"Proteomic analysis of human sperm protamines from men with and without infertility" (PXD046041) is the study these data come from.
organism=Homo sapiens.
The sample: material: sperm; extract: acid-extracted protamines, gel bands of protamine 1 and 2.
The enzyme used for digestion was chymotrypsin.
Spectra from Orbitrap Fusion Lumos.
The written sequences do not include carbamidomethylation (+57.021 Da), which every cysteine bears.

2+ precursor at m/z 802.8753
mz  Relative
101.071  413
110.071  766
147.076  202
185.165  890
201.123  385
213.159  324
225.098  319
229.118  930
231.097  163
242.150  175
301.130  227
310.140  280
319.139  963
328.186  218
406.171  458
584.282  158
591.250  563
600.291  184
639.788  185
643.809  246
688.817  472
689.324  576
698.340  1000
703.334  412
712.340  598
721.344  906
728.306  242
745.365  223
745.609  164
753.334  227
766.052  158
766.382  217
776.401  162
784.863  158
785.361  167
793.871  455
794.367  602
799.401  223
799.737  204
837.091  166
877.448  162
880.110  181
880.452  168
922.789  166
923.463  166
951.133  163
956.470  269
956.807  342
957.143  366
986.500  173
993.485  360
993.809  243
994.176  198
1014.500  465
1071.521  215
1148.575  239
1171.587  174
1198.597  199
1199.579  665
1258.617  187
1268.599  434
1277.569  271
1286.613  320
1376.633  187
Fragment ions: 319.139 is y2, 406.171 is y3, 591.250 is y5, 728.306 is y6, 1277.569 is y10, 1376.633 is y11, 688.817 is y11^2+, 753.334 is y12^2+, 229.118 is b2, 328.186 is b3, 776.401 is b6, 877.448 is b7, 1014.500 is b8, 1071.521 is b9, 1199.579 is b10, 600.291 is b10^2+, 1286.613 is b11, 643.809 is b11^2+, 712.340 is b12^2+, 301.130 is y2-H2O, 1268.599 is b11-H2O, 703.334 is b12-H2O^2+, 201.123 is a2, 986.500 is a8, 1171.587 is a10, 1258.617 is a11, 793.871 is prec-H2O^2+, 794.367 is prec-NH3^2+, 225.098 is int SH, 101.071 is Q immonium, 110.071 is H immonium, 689.324 is y11^2+ M+1
Shortlist:
1. VEVYERTHGQSHY: 99%
Modifications: none
Formula: C70H101N21O23
Monoisotopic mass: 1603.7379 Da
Precursor error: -1.2 ppm
Backbone bonds with an ion: 10 of 12
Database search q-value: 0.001
Protein match: Protamine-2 (PRM2, P04554)
Location: 41-53
Cleavage: one end was not made by the enzyme
Residues the ladder does not order: Y4-R6